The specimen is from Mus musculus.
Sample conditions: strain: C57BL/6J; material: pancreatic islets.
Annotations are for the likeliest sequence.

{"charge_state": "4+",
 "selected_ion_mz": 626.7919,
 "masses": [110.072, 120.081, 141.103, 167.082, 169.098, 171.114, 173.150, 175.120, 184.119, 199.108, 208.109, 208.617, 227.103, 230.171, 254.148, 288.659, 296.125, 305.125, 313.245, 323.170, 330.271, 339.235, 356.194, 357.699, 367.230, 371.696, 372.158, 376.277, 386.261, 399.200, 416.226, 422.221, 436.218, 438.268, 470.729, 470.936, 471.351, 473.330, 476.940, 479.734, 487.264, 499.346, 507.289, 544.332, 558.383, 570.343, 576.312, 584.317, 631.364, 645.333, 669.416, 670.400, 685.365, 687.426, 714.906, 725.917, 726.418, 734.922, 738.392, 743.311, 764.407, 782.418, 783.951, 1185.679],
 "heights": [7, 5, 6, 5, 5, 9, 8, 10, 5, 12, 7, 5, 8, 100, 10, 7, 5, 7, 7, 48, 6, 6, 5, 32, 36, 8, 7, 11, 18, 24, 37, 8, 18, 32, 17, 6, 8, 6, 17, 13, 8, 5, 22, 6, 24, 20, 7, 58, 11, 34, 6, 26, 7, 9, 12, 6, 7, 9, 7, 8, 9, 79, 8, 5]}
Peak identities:
  175.120 y1 +R
  416.226 y4 +PGS
  208.617 y4++
  487.264 y5 +A
  584.317 y6 +P
  685.365 y7 +T
  782.418 y8 +P
  570.343 y9++ +K[+229.1629]
  670.400 y11++ +SL
  734.922 y12++ +E
  367.230 b1 +[+229.1629]-H
  184.119 b1++
  438.268 b2 +A
  399.200 y4-NH3
  764.407 y8-H2O
  725.917 y12-H2O++
  507.289 b3-H3PO4
  254.148 b3-H3PO4++
  339.235 a1
  141.103 internal-PA-CO
  169.098 internal-PA
  171.114 internal-PT-CO
  199.108 internal-PT
  227.103 internal-PE
  323.170 internal-PAPG
  471.351 internal-LK[+229.1629]
  558.383 internal-SLK[+229.1629]
  687.426 internal-ESLK[+229.1629]
  110.072 imm H
  230.171 whole tag
  726.418 y12-H2O++ iso1
Match: [+229.1629]-HAS[+79.9663]S[+79.9663]S[+79.9663]PESLK[+229.1629]PTPAPGSR, probability 0.95
Chemical formula: C92[13C]8H167N26[15N]2O40P3; Calculated mass: 2503.1316 Da; Precursor error: +2.7 ppm; Backbone bonds with an ion: 11 of 17; Protein: Serine/arginine repetitive matrix protein 2 (Srrm2, Q8BTI8); Location: 431-448; Observed mass: 2503.138 Da; Residues whose order the peaks leave open: S3-P6, S8-L9, P15-S17